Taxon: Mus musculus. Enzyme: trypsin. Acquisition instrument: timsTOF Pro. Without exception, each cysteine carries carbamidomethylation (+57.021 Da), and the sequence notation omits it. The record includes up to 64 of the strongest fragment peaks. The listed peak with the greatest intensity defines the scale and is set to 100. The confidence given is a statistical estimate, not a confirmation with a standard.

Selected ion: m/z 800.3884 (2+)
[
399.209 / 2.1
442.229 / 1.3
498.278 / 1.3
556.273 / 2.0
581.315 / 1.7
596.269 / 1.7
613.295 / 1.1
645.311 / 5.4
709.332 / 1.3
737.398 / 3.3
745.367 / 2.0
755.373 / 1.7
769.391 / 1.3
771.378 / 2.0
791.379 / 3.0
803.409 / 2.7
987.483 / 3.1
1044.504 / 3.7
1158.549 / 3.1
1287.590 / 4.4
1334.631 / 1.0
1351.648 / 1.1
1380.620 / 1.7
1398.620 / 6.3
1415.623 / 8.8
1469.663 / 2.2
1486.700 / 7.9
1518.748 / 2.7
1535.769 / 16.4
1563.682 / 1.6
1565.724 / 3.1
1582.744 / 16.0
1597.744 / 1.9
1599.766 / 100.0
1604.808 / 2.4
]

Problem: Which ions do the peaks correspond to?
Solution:
399.209 y3
442.229 b4
498.278 y4
556.273 b5
581.315 y5-CH4SO
596.269 b6-NH3
613.295 b6
645.311 y5
791.379 precursor-H2O++
987.483 y8
1044.504 y9
1158.549 y10
1287.590 y11
1351.648 y12-CH4SO
1398.620 y12-NH3
1469.663 y13-NH3
1599.766 precursor

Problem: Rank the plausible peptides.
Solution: LAQENGWGVM[Oxidation]VSHR (0.99)

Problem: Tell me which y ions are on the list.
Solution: y3, y4, y5, y8, y9, y10 and y11.